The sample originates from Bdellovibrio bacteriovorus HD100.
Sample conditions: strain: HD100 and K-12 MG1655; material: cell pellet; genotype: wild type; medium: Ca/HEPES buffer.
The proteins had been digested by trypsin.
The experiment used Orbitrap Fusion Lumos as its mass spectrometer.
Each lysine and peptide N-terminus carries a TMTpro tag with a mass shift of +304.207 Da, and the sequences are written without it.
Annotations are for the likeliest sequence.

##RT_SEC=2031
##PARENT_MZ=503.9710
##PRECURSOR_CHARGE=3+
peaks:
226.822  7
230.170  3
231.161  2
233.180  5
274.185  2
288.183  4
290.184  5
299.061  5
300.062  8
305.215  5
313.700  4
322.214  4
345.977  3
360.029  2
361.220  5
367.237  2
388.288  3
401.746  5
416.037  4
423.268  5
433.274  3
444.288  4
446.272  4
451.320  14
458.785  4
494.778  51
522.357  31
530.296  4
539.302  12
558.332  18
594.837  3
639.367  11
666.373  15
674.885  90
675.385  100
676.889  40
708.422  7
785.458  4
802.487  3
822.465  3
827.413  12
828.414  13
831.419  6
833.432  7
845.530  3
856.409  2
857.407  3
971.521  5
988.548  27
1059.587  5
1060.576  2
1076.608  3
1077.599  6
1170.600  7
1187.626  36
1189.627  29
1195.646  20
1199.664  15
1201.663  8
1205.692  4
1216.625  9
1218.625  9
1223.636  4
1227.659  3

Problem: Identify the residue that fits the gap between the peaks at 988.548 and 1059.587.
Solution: The gap comes to 71.039. The residue that fits is alanine (A), residue mass 71.037.

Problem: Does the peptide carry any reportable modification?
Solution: No, there is none to report.

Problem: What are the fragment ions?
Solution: [(231.161, "b1++"), (288.183, "b2++"), (305.215, "tag ion"), (401.746, "b4++"), (451.320, "y1"), (494.778, "b6++"), (522.357, "y2"), (530.296, "b7++"), (558.332, "b2-NH3"), (708.422, "y4"), (785.458, "b4-NH3"), (802.487, "b4"), (822.465, "y5"), (971.521, "b6-NH3"), (988.548, "b6"), (1059.587, "b7")]

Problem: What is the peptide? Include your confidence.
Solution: RNINADAK (99%)

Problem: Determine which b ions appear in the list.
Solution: b1, b2, b4, b6 and b7.

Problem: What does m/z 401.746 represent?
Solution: The signal at m/z 401.746 corresponds to b4++, namely the first 4 residues (RNIN), charge 2+.